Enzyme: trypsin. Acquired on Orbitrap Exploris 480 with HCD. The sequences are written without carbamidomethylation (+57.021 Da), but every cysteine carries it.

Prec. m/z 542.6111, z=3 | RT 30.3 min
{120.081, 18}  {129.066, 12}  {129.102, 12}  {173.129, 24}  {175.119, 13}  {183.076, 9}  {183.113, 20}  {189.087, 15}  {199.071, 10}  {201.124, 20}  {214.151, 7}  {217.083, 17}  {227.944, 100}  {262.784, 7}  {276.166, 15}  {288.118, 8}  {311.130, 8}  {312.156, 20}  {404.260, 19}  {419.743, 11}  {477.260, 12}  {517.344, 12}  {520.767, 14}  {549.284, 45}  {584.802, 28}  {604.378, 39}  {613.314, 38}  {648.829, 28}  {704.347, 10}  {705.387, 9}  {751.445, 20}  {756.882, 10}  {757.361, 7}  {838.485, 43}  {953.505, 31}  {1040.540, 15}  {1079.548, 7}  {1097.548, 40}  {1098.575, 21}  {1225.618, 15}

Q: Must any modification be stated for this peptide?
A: Negative.

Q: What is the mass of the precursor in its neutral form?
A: 1624.811 Da, i.e. (m/z − 1.00728) × 3.

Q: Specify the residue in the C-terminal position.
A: R (arginine).

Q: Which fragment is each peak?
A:
120.081: imm. F
129.066: internal AG
173.129: a2
175.119: y1
183.113: b2-H2O
189.087: internal SE-CO
199.071: internal SE-H2O
201.124: b2
217.083: internal SE
276.166: y2
288.118: internal SEA
312.156: b3-H2O
404.260: y3
419.743: y7++
477.260: y8++
517.344: y4
520.767: y9++
549.284: y10++
584.802: y11++
604.378: y5
613.314: y12++
648.829: y13++
704.347: y14-H2O++
751.445: y6
838.485: y7
953.505: y8
1040.540: y9
1079.548: y10-H2O
1097.548: y10
1225.618: y12

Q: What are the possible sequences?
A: LSEAGAGSDSFSLKTR
P(correct): 99%

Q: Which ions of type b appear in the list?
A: b2.

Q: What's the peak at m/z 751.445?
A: The signal at m/z 751.445 corresponds to y6, namely the last 6 residues (FSLKTR), charge 1+.

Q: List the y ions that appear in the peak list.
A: y1, y2, y3, y4, y5, y6, y7, y8, y9, y10, y11, y12 and y13.

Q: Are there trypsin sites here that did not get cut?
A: 1 found, after K14.